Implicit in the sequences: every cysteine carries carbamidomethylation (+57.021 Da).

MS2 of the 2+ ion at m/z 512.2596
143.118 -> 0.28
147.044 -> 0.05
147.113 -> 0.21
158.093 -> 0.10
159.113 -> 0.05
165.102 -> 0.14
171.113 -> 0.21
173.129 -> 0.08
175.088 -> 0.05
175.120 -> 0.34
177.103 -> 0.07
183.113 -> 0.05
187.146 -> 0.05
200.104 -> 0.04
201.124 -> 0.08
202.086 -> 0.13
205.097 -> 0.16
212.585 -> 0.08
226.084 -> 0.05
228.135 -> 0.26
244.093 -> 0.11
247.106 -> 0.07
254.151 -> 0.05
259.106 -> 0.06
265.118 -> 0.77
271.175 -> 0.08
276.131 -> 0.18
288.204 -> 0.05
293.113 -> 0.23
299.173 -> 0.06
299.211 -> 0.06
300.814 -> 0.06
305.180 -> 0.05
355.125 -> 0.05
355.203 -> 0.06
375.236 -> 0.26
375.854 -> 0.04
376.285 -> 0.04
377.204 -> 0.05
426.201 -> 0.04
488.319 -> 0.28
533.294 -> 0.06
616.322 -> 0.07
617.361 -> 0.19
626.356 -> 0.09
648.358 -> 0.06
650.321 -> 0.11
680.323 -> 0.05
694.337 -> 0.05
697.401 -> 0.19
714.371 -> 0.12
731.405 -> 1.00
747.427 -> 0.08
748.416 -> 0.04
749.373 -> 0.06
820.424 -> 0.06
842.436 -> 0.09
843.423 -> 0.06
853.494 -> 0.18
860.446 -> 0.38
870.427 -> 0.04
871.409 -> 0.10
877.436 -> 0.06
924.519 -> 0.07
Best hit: YENELSLR, probability 99%
Modified residues: none; Calculated monoisotopic mass: 1022.5033 Da; Precursor mass error: +1.3 ppm; Intensity explained: 52%; Cleavages seen: 7 of 7; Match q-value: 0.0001; Taxon: Rattus norvegicus; Order not shown by the fragments: none
Assignments:
175.120 → y1
288.204 → y2
375.236 → y3
488.319 → y4
617.361 → y5
731.405 → y6
860.446 → y7
293.113 → b2
158.093 → y1-NH3
271.175 → y2-NH3
714.371 → y6-NH3
842.436 → y7-H2O
843.423 → y7-NH3
265.118 → a2
173.129 → int(LS-CO)
183.113 → int(LS-H2O)
201.124 → int(LS)
226.084 → int(EN-H2O)
244.093 → int(EN)

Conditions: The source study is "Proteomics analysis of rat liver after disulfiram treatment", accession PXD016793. This one is from Rattus norvegicus. Sample conditions: strain: Sprague-Dawley; material: liver; treatment: disulfiram; dose: 100 mg/kg body weight; medium: standard diet; time: 12 weeks. Proteins were digested with trypsin. Fragment spectra were generated by HCD and measured on Q Exactive.